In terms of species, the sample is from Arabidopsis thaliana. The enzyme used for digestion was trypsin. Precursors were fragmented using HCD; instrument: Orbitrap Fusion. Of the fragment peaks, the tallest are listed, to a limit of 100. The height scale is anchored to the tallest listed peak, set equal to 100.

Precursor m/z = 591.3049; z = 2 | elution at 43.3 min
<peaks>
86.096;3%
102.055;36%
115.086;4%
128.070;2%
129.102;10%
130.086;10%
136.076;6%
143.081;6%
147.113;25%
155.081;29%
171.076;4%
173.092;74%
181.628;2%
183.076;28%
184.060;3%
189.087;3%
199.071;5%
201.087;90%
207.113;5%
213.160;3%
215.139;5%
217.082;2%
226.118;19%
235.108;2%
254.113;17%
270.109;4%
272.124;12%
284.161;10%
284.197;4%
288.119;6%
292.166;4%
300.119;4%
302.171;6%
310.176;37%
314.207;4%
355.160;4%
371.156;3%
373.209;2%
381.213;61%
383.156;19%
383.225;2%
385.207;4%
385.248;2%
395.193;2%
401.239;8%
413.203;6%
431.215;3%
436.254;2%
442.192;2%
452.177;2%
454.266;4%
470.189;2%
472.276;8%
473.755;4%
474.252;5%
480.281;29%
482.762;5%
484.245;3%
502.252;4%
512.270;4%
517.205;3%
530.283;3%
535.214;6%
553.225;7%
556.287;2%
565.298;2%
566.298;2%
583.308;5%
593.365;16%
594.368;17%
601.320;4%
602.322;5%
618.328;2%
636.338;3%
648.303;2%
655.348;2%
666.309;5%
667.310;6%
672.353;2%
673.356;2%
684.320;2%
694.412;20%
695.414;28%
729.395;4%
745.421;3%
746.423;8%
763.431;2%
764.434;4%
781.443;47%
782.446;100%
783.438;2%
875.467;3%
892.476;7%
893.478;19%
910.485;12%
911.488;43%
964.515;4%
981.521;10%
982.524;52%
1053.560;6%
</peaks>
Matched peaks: 86.096 [L/I immonium], 102.055 [a1], 115.086 [internal AA-CO], 129.102 [y1-H2O], 130.086 [y1-NH3], 136.076 [Y immonium], 143.081 [internal AA], 147.113 [y1], 171.076 [internal ST-H2O], 173.092 [a2], 183.076 [b2-H2O], 189.087 [internal ST], 199.071 [internal ES-H2O], 201.087 [b2], 207.113 [internal AY-CO], 213.160 [internal LV], 215.139 [internal TL], 217.082 [internal ES], 235.108 [internal AY], 254.113 [b3-H2O], 270.109 [internal AES-H2O], 272.124 [b3], 284.161 [internal STL-H2O], 284.197 [internal LVA], 288.119 [internal AES], 292.166 [y2-H2O], 302.171 [internal STL], 310.176 [y2], 314.207 [internal TLV], 381.213 [y3], 383.156 [b4-H2O], 401.239 [internal STLV], 431.215 [internal ESTL], 470.189 [b5-H2O], 480.281 [y4], 593.365 [y5], 684.320 [b7-H2O], 694.412 [y6], 763.431 [y7-H2O], 781.443 [y7], 892.476 [y8-H2O], 910.485 [y8], 981.521 [y9]
What it could be:
- EAAESTLVAYK (confidence 99%)
Modified residues: none; Monoisotopic mass: 1180.5976 Da; Error: -2.0 ppm; Observed mass: 1180.595 Da; Order not shown by the fragments: E1-A2